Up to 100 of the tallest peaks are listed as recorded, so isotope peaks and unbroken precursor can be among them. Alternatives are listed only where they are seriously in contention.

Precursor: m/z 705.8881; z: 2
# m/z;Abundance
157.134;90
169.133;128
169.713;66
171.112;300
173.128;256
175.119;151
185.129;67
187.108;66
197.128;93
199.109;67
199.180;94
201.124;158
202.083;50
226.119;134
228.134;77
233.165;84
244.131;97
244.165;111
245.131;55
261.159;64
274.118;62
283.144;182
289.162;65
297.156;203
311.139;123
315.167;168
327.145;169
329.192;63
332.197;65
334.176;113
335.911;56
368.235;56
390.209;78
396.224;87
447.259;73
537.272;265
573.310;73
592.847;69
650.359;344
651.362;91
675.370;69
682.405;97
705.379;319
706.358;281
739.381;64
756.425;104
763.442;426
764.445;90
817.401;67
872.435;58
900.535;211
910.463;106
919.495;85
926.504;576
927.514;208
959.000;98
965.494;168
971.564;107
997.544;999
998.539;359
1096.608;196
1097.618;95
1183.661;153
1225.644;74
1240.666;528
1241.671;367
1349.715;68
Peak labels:
171.112  b2
175.119  y1
187.108  int. SV
226.119  int. VGS-H2O
228.134  b3
233.165  int. LF-CO
244.131  int. VGS
261.159  int. LF
289.162  y2
297.156  b4-H2O
315.167  b4
334.176  int. VAY
390.209  y3
396.224  b5-H2O
447.259  int. VAYL
537.272  y4
650.359  y5
651.362  y5+i
763.442  y6
764.445  y6+i
926.504  y7
927.514  y7+i
997.544  y8
998.539  y8+i
1096.608  y9
1097.618  y9+i
1240.666  y11
1241.671  y11+i
Top candidate: AVGSVAYLLFTNR
Estimated confidence: very high
Mods: none | Precursor mass error: -3.6 ppm | Explained intensity: 60% | Bonds covered: 11 of 12 | Observed mass: 1409.762 Da | Stretches of unproven order: A1-V2

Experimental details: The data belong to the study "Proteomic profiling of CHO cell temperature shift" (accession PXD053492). Biological source: Cricetulus griseus. Conditions of this sample: strain: CHO-K1 (monoclonal antibody producing); material: cells; medium: SFM-II; treatment: temperature shift to 31 °C. The protease used was trypsin. Fragmentation was carried out by HCD, with Orbitrap Eclipse as the instrument.